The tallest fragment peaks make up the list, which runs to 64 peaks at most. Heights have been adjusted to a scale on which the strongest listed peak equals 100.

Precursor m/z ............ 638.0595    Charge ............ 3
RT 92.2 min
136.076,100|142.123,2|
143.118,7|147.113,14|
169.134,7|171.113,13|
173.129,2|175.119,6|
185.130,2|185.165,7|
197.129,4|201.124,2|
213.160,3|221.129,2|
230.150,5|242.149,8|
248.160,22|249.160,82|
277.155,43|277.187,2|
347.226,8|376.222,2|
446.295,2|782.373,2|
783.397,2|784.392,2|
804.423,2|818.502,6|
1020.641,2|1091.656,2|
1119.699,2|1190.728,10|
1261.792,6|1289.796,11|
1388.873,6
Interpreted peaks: y1 (147.11), y2 (248.16), y3 (347.23), y4 (446.30), y16++ (818.50), b2 (277.16), b3 (376.22), y2-H2O (230.15), a2 (249.16), int. VA-CO (143.12), int. VA (171.11), int. VT-CO (173.13), int. AL (185.13), int. LV-CO (185.17), int. VT (201.12), int. LV (213.16), int. VAA (242.15), immonium Y (136.08)
Putative peptide: YLVAALDAGIRPLLVVTK, fairly confident
Modifications: none; Molecular formula: C90H154N22O23; Bond coverage: 6 of 17; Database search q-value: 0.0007; Precursor neutral mass: 1911.157 Da

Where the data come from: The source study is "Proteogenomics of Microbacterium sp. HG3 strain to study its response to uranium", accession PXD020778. The material is from Microbacterium sp. Conditions of this sample: strain: HG3. The peptides come from proteins digested with trypsin. Which instrument? Q Exactive HF.